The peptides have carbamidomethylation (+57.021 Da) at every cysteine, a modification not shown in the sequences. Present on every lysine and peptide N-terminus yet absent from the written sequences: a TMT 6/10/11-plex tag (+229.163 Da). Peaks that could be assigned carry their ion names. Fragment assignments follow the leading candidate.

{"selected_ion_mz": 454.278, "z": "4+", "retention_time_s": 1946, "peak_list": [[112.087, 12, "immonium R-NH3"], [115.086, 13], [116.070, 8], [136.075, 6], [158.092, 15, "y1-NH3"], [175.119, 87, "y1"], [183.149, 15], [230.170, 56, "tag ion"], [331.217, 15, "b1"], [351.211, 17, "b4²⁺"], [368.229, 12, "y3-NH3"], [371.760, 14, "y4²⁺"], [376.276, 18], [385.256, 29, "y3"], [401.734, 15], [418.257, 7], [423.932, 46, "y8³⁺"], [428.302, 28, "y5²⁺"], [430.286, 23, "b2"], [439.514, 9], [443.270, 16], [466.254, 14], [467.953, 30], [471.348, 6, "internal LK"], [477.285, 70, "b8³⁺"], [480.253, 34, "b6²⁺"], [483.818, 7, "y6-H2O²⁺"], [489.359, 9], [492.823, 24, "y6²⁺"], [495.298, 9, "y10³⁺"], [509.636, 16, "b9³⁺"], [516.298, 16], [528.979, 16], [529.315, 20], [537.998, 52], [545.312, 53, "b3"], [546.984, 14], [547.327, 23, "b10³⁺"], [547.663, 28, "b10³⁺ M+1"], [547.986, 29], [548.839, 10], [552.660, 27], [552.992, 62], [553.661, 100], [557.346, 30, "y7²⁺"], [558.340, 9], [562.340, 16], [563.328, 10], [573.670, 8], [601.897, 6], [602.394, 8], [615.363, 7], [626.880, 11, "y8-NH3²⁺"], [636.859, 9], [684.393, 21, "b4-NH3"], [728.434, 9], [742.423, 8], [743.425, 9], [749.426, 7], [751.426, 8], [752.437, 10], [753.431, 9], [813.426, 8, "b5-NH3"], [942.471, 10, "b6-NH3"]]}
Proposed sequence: TVDREELKPIR - 0.99
Monoisotopic mass: 1813.0827 Da; Share of listed intensity explained: 52%; Bond coverage: 10 of 10; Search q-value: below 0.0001; From protein: Carnitine O-palmitoyltransferase 1, liver isoform (Cpt1a, P97742); Organism: Mus musculus; Measured neutral mass: 1813.083 Da; Stretches of unproven order: none

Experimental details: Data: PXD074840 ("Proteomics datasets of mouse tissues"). The sample under study is from Mus musculus. The sample: strain: C57BL/6N; sex: male and female mixed in TMT set. The protease here was trypsin. The fragmentation method was HCD, and the measurements were made on Orbitrap Exploris 240.